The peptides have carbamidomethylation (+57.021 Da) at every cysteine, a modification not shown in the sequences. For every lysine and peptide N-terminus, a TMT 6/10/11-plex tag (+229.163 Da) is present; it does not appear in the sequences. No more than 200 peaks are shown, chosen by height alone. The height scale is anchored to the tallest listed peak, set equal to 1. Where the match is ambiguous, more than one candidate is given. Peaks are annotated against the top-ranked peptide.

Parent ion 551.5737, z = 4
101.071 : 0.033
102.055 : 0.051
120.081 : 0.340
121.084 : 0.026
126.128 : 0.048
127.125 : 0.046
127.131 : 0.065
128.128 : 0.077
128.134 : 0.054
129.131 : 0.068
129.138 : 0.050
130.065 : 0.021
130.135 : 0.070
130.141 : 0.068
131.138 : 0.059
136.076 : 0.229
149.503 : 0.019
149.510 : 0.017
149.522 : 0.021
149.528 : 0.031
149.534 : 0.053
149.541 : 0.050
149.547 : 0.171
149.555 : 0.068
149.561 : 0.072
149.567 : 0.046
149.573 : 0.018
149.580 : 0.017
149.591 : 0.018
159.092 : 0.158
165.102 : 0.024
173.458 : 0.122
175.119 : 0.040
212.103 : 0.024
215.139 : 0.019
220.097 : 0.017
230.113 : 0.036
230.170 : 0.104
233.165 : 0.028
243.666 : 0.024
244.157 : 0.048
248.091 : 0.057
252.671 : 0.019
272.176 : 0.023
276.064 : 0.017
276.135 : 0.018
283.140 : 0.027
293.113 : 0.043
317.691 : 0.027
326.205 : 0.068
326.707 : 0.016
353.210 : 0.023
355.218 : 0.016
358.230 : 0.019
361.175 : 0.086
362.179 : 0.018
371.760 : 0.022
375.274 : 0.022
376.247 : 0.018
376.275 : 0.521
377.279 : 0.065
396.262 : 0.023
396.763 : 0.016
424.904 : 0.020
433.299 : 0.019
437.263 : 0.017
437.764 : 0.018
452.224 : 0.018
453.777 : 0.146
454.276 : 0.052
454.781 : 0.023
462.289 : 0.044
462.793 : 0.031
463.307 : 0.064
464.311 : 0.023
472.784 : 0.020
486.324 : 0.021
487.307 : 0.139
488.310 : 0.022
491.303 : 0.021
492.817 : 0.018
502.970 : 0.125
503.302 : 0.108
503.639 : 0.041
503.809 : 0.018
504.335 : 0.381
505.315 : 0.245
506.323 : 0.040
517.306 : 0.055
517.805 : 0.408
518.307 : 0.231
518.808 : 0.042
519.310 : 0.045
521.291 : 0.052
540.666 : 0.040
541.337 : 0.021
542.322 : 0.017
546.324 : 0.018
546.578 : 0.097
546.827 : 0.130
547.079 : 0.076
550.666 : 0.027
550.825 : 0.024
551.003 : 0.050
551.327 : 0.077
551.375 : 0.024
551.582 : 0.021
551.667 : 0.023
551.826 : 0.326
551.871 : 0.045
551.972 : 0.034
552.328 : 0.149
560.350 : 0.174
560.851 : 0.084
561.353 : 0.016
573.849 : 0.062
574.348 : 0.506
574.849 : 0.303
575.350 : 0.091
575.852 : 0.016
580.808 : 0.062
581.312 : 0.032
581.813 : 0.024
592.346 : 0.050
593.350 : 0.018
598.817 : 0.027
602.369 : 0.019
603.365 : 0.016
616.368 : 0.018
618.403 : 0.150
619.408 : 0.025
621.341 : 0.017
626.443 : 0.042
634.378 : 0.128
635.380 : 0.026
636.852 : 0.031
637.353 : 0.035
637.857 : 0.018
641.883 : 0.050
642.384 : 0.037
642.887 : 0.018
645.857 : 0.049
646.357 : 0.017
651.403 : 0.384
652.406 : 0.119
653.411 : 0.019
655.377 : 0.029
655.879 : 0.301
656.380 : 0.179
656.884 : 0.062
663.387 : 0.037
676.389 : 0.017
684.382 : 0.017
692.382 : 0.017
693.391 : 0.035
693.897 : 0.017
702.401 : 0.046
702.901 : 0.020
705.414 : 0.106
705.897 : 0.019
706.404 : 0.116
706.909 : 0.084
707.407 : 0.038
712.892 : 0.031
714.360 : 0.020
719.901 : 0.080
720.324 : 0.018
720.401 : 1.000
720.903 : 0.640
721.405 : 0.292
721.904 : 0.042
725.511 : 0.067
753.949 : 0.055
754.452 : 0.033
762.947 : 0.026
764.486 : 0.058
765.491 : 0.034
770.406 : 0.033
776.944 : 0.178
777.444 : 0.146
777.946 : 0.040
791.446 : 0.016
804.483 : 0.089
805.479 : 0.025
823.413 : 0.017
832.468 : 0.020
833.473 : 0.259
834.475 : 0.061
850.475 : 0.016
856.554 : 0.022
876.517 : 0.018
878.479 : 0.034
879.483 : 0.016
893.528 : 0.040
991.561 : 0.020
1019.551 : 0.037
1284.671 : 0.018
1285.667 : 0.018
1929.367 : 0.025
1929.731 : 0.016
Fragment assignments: 720.401 is b8²⁺, 720.903 is b8²⁺+i, 376.275 is y1, 574.348 is b6²⁺, 517.805 is b5²⁺, 651.403 is y3, 504.335 is y2, 120.081 is immonium F, 574.849 is b6²⁺+i, 655.879 is b7²⁺, 721.405 is b8²⁺+2i, 518.307 is b5²⁺+i, 136.076 is immonium Y, 656.380 is b7²⁺+i, 776.944 is b9²⁺, 777.444 is b9²⁺+i, 453.777 is b4²⁺, 487.307 is y2-NH3, 634.378 is y3-NH3, 652.406 is y3+i, 230.170 is whole tag, 575.350 is b6²⁺+2i, 128.128 is reporter ion, 130.135 is reporter ion, 326.205 is y3²⁺, 130.141 is reporter ion, 129.131 is reporter ion, 127.131 is reporter ion, 377.279 is y1+i, 656.884 is b7²⁺+2i, 131.138 is reporter ion, 764.486 is y4, 128.134 is reporter ion, 454.276 is b4²⁺+i, 102.055 is immonium E, 129.138 is reporter ion, 126.128 is reporter ion, 244.157 is y2-NH3²⁺, 127.125 is reporter ion, 519.310 is b5²⁺+3i, 293.113 is internal YE, 721.904 is b8²⁺+3i, 518.808 is b5²⁺+2i, 893.528 is y5, 777.946 is b9²⁺+2i, 765.491 is y4+i, 101.071 is immonium Q, 317.691 is y3-NH3²⁺, 635.380 is y3-NH3+i, 121.084 is immonium F+i, 396.262 is b3²⁺, 454.781 is b4²⁺+2i, 488.310 is y2-NH3+i, 486.324 is y2-H2O, 653.411 is y3+2i, 252.671 is y2²⁺, 276.135 is internal FQ, 396.763 is b3²⁺+i, 575.852 is b6²⁺+3i, 326.707 is y3²⁺+i, 850.475 is b10²⁺
Best candidate: GFKDQIYEIFQK (0.99)
Modified residues: only the fixed ones | Chemical formula: C96[13C]12H166N19[15N]3O26 | Monoisotopic mass: 2202.2657 Da | Precursor mass error: -0.0 ppm | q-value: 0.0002 | From protein: Eukaryotic initiation factor 4A-II (EIF4A2, Q14240) | Species: Homo sapiens

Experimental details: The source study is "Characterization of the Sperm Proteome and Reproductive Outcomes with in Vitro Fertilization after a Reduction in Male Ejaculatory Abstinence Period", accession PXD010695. Species: Homo sapiens. Conditions of this sample: material: sperm from semen; clinical group: normal. Digestion of the proteins employed trypsin. Recorded with HCD fragmentation (instrument: Orbitrap Fusion).